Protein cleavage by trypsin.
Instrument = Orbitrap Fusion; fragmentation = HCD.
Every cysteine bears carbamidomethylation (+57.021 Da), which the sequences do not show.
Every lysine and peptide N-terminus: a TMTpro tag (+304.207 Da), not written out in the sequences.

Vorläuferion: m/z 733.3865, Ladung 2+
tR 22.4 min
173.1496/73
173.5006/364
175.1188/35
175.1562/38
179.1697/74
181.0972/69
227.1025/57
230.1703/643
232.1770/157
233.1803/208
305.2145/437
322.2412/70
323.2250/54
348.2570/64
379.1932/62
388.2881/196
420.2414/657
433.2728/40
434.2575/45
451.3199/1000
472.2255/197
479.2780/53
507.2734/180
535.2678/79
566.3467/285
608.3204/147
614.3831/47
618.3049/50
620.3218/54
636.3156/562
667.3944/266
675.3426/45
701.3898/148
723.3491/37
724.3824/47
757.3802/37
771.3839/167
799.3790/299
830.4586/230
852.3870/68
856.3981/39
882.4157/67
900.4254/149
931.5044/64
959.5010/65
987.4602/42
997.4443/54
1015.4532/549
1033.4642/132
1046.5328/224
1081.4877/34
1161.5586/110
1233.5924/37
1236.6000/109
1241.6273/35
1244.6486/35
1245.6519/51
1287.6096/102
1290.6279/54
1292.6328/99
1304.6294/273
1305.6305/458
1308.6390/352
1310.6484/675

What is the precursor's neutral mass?
First m/z − 1.00728, then × 2: 1464.758 Da.

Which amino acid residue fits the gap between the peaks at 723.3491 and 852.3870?
Gap: 129.0379 | Match: glutamate (E) | Residue mass: 129.0426

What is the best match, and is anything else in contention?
{"DDTSEYK": "very strong"}

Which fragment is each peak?
305.2145 → intact tag
420.2414 → b_1
451.3199 → y_1
507.2734 → a_2
535.2678 → b_2
608.3204 → a_3
614.3831 → y_2
618.3049 → b_3-H2O
636.3156 → b_3
723.3491 → b_4
724.3824 → parent-H2O++
830.4586 → y_4
852.3870 → b_5
931.5044 → y_5
987.4602 → a_6
997.4443 → b_6-H2O
1015.4532 → b_6
1046.5328 → y_6

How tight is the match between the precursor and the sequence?
Expected m/z 733.3869; deviation -0.6 ppm.

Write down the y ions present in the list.
y1, y2, y4, y5 and y6.